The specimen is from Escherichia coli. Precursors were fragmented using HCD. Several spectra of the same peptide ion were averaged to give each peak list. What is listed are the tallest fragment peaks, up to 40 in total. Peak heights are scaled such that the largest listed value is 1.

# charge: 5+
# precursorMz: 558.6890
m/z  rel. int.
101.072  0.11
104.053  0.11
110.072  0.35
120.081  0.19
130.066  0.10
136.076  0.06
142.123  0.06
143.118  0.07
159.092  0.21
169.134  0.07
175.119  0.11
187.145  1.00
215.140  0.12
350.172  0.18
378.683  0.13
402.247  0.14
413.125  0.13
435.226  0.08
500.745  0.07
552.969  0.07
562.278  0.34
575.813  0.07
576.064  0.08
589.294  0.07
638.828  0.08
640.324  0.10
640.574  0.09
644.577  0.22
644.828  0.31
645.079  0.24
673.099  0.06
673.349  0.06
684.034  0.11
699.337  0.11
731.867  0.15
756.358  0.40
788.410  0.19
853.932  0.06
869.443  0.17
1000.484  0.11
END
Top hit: TIC[Carbamidomethyl]DHLAVLRPDVWLMIGHC[Carbamidomethyl]GGLR
Chance of being right: 0.90
Modified residues: carbamidomethylation on C3 and carbamidomethylation on C20 | Elemental formula: C122H197N37O32S3 | Theoretical neutral mass: 2788.4088 Da | Matched intensity: 61% | Bonds covered: 9 of 23 | Protein's organism: Escherichia coli | Residues whose order the peaks leave open: T1-I2, C3-L6, A7-L15, G21-L23
Peak identities:
  175.119 y(1) +R
  402.247 y(4) +GGL
  562.278 y(5) +C[Carbamidomethyl]
  699.337 y(6) +H
  350.172 y(6)(2+)
  756.358 y(7) +G
  378.683 y(7)(2+)
  869.443 y(8) +I
  435.226 y(8)(2+)
  1000.484 y(9) +M
  500.745 y(9)(2+)
  684.034 y(18)(3+)
  215.140 b(2) +TI
  187.145 a(2)
  413.125 internal C[Carbamidomethyl]DH
  104.053 Imm-M
  110.072 Imm-H
  159.092 Imm-W